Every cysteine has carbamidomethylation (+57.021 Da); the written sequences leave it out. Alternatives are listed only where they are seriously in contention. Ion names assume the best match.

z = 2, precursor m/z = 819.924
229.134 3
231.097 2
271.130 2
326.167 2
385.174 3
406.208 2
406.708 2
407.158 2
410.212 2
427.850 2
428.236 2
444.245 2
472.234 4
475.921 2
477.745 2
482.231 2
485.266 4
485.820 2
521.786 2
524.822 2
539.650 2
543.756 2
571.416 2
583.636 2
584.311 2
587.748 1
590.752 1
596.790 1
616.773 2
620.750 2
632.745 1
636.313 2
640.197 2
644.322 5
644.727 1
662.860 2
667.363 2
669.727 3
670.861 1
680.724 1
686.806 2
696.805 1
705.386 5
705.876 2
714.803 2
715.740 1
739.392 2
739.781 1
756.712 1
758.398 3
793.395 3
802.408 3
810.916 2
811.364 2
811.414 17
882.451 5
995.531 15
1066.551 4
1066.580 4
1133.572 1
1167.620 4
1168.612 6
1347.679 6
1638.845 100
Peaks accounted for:
* 811.414 = y7
* 406.208 = y7++
* 882.451 = y8
* 995.531 = y9
* 1066.580 = y10
* 1167.620 = y11
* 584.311 = y11++
* 231.097 = b2
* 472.234 = b4
* 644.322 = b6
* 1066.551 = b10
* 793.395 = y7-H2O
* 326.167 = b3-H2O
* 739.392 = b7-H2O
* 444.245 = a4
* 810.916 = precursor-H2O++
* 1638.845 = precursor
Likeliest peptide: TELQTALAHTQQAAR
Conf.: very strong
Molecular formula: C68H115N23O24; Calculated monoisotopic mass: 1637.8485 Da; Explained intensity: 63%; Bond coverage: 7 of 14; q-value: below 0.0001; From protein: Golgin A2 (GOLGA2, A0A3Q1LTM9); Precursor neutral mass: 1637.833 Da; Order not shown by the fragments: T1-E2, L3-Q4, H9-T10, Q11-R15

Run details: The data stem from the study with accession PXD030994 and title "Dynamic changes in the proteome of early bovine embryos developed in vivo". The sample analysed here came from Bos taurus. Sample details: strain: Holstein (donor dams); material: pooled embryos; setting: developed in vivo; time: blastocyst. The protease used was trypsin. Acquired on timsTOF Pro.